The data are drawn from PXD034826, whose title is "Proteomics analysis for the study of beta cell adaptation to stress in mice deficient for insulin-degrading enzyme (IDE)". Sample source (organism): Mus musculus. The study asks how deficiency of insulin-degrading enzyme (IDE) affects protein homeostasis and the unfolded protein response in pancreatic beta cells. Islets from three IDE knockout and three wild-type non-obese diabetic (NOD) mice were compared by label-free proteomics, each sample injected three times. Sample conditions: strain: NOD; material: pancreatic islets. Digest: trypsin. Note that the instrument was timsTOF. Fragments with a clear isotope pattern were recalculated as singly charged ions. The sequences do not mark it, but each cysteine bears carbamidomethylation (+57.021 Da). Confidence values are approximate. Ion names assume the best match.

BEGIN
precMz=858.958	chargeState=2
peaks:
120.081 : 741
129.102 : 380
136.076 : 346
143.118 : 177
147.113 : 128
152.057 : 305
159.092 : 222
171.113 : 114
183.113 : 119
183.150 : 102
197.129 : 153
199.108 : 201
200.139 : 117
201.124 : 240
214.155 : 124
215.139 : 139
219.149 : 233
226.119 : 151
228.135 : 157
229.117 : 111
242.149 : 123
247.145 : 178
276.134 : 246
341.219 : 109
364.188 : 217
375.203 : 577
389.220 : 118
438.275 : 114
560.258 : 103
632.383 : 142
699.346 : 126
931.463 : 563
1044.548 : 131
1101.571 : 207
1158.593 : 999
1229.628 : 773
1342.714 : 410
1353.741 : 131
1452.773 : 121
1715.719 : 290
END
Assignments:
120.08,imm. F
143.12,int(GI-28)
171.11,int(GI)
199.11,int(PT)
214.16,int(QL-28)
219.15,a2
226.12,int(PQ)
228.14,int(GGI)
242.15,int(QL)
247.15,b2
276.13,int(FQ)
364.19,y3
375.20,b3
389.22,int(FQL)
931.46,y8
1044.55,y9
1101.57,y10
1158.59,y11
1229.63,y12
1342.71,y13
1353.74,b13
1452.77,y14-18
First choice: VFQLAGGIGERPQPTF (confidence 99%)
Bond coverage: 8 of 15
Protein: Phosphoacetylglucosamine mutase (Pgm3, Q9CYR6)
Species: Mus musculus
Specificity: one end was not made by the enzyme
Order not fixed by the main ion series: V1-F2, G9-Q13, P14-F16